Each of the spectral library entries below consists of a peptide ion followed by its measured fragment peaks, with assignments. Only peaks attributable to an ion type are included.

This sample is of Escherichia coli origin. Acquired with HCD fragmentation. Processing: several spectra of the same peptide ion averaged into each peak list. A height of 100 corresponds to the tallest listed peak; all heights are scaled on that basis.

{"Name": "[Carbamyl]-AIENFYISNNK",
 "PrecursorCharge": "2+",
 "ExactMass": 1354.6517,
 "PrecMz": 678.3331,
 "mz_values": [102.055, 115.051, 120.081, 129.102, 136.076, 147.113, 200.139, 201.124, 215.139, 226.082, 228.134, 243.134, 244.093, 261.156, 357.177, 375.199, 425.182, 462.230, 471.221, 575.316, 618.288, 738.377, 885.446, 999.488, 1111.507, 1128.531],
 "intensity_values": [17, 15, 65, 46, 29, 18, 20, 17, 18, 14, 62, 23, 20, 25, 42, 24, 15, 100, 14, 42, 28, 47, 22, 28, 15, 22],
 "annotation": ["immonium E", "b1", "immonium F", "y1-18", "immonium Y", "y1", "a2", "internal IS", "internal IE-28", "internal EN-18", "b2", "internal IE", "internal EN", "y2", "b3", "y3", "internal NFY", "y4", "b4", "y5", "b5", "y6", "y7", "y8", "y9-17", "y9"]}
ID confidence: high, 99%